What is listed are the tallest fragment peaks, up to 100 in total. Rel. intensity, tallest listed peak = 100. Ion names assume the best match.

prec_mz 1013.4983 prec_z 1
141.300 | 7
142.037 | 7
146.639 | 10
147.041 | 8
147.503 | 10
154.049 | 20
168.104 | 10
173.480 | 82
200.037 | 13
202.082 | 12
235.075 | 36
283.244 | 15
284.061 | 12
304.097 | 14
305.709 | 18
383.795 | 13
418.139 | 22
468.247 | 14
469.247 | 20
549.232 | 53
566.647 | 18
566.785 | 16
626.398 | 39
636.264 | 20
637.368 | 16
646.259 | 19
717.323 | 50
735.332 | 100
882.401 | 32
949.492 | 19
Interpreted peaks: 202.08: int(SN), 235.08: b2, 418.14: b4-H2O, 549.23: b5, 636.26: b6, 717.32: b7-H2O, 735.33: b7, 882.40: b8, 949.49: p-CH4SO
Shortlist: {"SM[Oxidation]SNISVFL": "99%"}
Modifications: oxidation on M2; Theoretical neutral mass: 1012.4899 Da; Explained intensity: 47%; Backbone bonds with an ion: 5 of 8; Observed mass: 1012.491 Da

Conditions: The biological source of the sample is Homo sapiens. Sample details: run type: fraction series; strain: SK-N-MC expressing HLA-A*02:01; material: cells; health: Ewing sarcoma; treatment: untreated; extract: HLA class I peptides (bb7.2 immunoprecipitation); fraction: 4. Was there a digestion step? No, the peptides were measured without protease treatment. What were the spectra measured on? Orbitrap Fusion.